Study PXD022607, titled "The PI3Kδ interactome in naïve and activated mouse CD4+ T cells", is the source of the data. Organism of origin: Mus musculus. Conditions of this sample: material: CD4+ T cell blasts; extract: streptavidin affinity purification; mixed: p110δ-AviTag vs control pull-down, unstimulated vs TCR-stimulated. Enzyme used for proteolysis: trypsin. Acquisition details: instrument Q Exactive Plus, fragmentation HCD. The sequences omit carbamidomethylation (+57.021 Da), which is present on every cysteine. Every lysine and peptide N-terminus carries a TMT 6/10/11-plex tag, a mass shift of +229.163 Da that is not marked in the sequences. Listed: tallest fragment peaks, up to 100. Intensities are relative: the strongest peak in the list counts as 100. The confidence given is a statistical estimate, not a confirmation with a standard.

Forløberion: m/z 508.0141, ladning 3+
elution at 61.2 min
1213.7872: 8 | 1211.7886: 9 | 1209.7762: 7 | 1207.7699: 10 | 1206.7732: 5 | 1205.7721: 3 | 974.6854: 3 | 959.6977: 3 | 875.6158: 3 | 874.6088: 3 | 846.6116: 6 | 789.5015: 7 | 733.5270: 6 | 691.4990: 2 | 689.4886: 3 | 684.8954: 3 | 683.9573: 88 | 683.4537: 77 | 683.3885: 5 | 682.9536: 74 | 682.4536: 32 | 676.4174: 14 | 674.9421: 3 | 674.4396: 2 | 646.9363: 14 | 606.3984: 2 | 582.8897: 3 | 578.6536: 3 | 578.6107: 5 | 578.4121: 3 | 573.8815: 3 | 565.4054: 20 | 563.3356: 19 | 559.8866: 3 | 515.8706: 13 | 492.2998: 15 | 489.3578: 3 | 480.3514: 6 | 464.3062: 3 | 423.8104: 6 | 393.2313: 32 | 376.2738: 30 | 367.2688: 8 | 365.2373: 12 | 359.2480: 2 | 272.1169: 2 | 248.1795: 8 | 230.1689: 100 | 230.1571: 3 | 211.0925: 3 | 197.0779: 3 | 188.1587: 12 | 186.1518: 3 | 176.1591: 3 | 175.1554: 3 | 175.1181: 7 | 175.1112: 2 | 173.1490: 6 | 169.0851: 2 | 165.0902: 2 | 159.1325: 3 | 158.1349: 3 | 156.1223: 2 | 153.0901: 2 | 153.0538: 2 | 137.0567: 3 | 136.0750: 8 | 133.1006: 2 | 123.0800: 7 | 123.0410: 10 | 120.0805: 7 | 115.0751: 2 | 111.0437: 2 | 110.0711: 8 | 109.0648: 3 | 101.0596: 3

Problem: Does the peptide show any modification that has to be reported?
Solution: No modification to report.

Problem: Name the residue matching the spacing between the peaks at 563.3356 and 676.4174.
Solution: A residue mass of 113.0841, that of leucine or isoleucine (L/I), matches the observed gap of 113.0818.

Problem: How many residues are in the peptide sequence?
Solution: A total of 7 residues.

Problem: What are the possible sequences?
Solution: YVALLKK (confidence 99%)

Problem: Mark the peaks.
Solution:
136.0750: Imm-Y
230.1689: tag ion
359.2480: y1-NH3
365.2373: a1
367.2688: y2++
376.2738: y1
393.2313: b1
423.8104: y3++
464.3062: a2
480.3514: y4++
492.2998: b2
515.8706: y5++
563.3356: b3
565.4054: y6++
573.8815: b6++
676.4174: b4
733.5270: y2
789.5015: b5
846.6116: y3
959.6977: y4

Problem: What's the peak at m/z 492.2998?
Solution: That's b2 at m/z 492.2998, in other words the first 2 residues (YV), charge 1+.

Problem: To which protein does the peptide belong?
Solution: Bifunctional glutamate/proline--tRNA ligase (Eprs1, Q8CGC7), residues 507 to 513.

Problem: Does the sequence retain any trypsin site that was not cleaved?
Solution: Missed cleavage count: 1; located after K6.